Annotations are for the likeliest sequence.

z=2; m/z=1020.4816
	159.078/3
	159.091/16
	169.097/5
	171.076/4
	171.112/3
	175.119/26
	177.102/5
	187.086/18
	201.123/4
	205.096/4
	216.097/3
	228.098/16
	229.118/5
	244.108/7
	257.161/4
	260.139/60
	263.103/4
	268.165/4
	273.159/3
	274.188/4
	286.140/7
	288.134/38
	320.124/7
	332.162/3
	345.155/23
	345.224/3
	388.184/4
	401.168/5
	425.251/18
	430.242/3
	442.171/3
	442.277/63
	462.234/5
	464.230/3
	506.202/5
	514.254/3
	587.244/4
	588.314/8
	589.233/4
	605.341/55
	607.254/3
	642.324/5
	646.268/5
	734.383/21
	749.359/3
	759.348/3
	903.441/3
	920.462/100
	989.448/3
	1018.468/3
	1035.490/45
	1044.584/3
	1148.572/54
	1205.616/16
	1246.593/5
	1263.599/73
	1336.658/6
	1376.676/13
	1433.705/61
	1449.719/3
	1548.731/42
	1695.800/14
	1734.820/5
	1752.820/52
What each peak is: 159.091 -> imm W, 169.097 -> internal PA, 171.112 -> internal GL, 175.119 -> y1, 177.102 -> internal GF-CO, 201.123 -> internal LD-CO, 205.096 -> internal GF, 229.118 -> internal LD, 244.108 -> internal WG, 257.161 -> y2-NH3, 260.139 -> a2, 263.103 -> internal FD, 268.165 -> internal PAV, 274.188 -> y2, 286.140 -> internal DGL, 288.134 -> b2, 320.124 -> internal GFD, 332.162 -> internal YPA, 345.155 -> b3, 345.224 -> y3, 401.168 -> internal DGLD, 425.251 -> y4-NH3, 442.277 -> y4, 506.202 -> internal WGFD, 588.314 -> y5-NH3, 605.341 -> y5, 607.254 -> b5, 646.268 -> b6-H2O, 734.383 -> y6, 759.348 -> b7-H2O, 903.441 -> y7-NH3, 920.462 -> y7, 1018.468 -> y8-NH3, 1035.490 -> y8, 1148.572 -> y9, 1263.599 -> y10, 1376.676 -> y11, 1433.705 -> y12, 1548.731 -> y13, 1695.800 -> y14, 1734.820 -> y15-H2O, 1752.820 -> y15
What it could be: {"TWGFDGLDLDWEYPAVR": 0.99}
Mods: none; Elemental formula: C96H130N22O28; Intensity explained: 88%; Backbone bonds with an ion: 15 of 16; Order not fixed by the main ion series: T1-W2

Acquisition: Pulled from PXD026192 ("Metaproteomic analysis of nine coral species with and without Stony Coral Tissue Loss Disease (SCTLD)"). Sample conditions: organism: Dichocoenia stokesii; material: coral nubbin (tissue with skeleton). The digesting enzyme was trypsin. What were the spectra measured on? Orbitrap Fusion Lumos.